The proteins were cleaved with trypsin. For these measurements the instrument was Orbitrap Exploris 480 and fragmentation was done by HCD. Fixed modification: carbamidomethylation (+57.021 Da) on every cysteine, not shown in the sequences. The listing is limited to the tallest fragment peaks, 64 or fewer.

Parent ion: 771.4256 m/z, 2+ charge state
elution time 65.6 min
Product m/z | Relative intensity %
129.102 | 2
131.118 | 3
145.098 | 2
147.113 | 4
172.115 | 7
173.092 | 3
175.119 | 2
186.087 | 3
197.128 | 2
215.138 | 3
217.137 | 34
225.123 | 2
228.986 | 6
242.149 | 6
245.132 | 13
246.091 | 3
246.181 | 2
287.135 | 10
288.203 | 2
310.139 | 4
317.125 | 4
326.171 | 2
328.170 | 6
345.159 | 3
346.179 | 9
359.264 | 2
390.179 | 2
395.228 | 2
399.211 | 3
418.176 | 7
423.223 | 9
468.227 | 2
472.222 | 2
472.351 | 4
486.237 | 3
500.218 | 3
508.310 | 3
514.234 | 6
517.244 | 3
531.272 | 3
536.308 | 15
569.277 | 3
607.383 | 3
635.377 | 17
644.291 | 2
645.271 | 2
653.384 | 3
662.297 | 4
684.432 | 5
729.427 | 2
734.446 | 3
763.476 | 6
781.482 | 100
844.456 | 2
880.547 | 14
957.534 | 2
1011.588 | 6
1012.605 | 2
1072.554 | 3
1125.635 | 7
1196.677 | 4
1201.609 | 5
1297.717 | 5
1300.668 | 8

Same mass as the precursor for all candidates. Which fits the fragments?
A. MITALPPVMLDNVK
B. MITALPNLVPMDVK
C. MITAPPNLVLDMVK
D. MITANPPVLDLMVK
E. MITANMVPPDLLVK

Answer: E
The number of matched b and y ions is 7 for A, 7 for B, 7 for C, 8 for D and 14 for E.

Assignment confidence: very high
Annotated peaks: 129.102 is y1-H2O+, 145.098 is int(TA-CO), 147.113 is y1+, 173.092 is int(TA), 186.087 is int(AN), 197.128 is int(VP), 215.138 is int(IT), 217.137 is a2+, 245.132 is b2+, 246.091 is int(NM), 246.181 is y2+, 287.135 is int(TAN), 310.139 is int(PPD), 317.125 is int(ANM), 326.171 is int(PDL), 328.170 is b3-H2O+, 345.159 is int(NMV), 346.179 is b3+, 359.264 is y3+, 399.211 is b4-H2O+, 418.176 is int(TANM), 423.223 is int(PPDL), 472.351 is y4+, 514.234 is b5-NH3+, 536.308 is int(PPDLL), 635.377 is int(PPDLLV), 644.291 is b6-H2O+, 645.271 is b6-NH3+, 662.297 is b6+, 684.432 is y6+, 763.476 is y7-H2O+, 781.482 is y7+, 880.547 is y8+, 1011.588 is y9+, 1125.635 is y10+, 1196.677 is y11+, 1297.717 is y12+